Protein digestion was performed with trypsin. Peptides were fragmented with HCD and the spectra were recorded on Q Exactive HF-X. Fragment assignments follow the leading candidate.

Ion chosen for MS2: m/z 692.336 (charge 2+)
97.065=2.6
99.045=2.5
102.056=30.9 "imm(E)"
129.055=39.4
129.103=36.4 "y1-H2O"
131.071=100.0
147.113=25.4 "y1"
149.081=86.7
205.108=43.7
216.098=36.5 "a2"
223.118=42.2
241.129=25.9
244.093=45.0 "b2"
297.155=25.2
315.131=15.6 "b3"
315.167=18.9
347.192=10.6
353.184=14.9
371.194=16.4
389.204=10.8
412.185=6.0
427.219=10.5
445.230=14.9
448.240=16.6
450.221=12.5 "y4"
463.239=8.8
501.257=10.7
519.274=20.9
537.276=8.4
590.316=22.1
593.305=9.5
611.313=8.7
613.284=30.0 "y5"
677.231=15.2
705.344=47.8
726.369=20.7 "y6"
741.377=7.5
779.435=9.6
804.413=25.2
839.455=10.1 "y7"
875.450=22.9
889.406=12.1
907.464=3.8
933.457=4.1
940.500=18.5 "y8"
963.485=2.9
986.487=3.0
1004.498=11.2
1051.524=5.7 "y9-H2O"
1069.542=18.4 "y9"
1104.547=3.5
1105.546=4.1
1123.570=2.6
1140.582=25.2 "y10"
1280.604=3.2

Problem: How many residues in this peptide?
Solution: It contains 12 residues.

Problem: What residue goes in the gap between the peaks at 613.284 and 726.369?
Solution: Spacing 113.085 -> leucine or isoleucine (L/I), residue mass 113.084.

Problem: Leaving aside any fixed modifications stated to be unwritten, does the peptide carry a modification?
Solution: No reportable modification.

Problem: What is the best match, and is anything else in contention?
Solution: NEAETLIYSSEK, probability 0.99

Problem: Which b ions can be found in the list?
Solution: b2 and b3.